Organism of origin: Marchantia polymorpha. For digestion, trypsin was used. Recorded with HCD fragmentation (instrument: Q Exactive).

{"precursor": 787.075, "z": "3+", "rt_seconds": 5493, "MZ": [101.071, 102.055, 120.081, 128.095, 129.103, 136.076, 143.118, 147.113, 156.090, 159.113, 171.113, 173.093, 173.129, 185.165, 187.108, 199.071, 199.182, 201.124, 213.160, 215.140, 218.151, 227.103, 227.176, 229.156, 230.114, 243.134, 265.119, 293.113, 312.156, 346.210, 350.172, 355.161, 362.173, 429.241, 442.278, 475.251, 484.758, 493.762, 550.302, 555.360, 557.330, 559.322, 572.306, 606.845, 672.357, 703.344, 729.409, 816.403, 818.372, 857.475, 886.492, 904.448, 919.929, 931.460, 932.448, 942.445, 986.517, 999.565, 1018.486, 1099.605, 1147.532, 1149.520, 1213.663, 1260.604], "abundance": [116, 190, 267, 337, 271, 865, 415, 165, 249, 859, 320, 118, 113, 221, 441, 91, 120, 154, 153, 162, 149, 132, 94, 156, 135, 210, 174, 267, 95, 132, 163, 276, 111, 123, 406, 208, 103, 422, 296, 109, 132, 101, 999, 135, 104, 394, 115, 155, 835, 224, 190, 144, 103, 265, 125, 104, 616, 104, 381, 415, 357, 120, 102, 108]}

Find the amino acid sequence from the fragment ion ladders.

The precursor is at m/z 787.075, its charge is 3+, and its neutral mass is 2358.203 Da.

y series from the C-terminal end, starting value H2O + H+ (19.018):
y1 147.113: +128.095 = K
y2 218.151: +71.038 = A
y3 346.210: +128.059 = Q
y4 475.251: +129.041 = E
y5 572.306: +97.055 = P
y6 703.344: +131.038 = M
y7 818.372: +115.028 = D
y8 931.460: +113.088 = L/I
y9 1018.486: +87.026 = S
y10 1147.532: +129.046 = E
y11 1260.604: +113.072 = L/I
Going from the last y ion to the whole peptide (MH+): 1098.61 = residues left unassigned

The b series goes from the N-terminus, and its starting value is a proton (1.007):
b2 171.113: +170.106 = a gap that could be A + V, or G + L/I
b ion 729.409: +558.296 = residues left unassigned
b ion 857.475: +128.066 = Q
b ion 986.517: +129.042 = E
b ion 1099.605: +113.088 = L/I

These singly charged ions give only part of the sequence: <gap 170.106><gap 558.296>QELLESLDMPEQAK. Leu and Ile weigh the same, so both are written L.

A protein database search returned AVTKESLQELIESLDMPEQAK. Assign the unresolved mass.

AV weighs 170.106, for the gap of 170.106.
TKESL weighs 558.301, for the gap of 558.296.
The whole peptide comes to 2358.199 Da, against 2358.203 measured.

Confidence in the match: confident
Assigned peaks: 147.113 y1, 218.151 y2, 346.210 y3, 475.251 y4, 572.306 y5, 703.344 y6, 818.372 y7, 931.460 y8, 1018.486 y9, 1147.532 y10, 1260.604 y11, 171.113 b2, 729.409 b7, 857.475 b8, 429.241 b8^2, 986.517 b9, 493.762 b9^2, 1099.605 b10, 550.302 b10^2, 606.845 b11^2, 129.103 y1-18, 201.124 y2-17, 484.758 b9-18^2, 143.118 a2, 199.182 internal LI-28, 215.140 internal EL-28, 227.103 internal PE, 227.176 internal LI, 243.134 internal EL, 355.161 internal PEQ, 101.071 immonium Q, 102.055 immonium E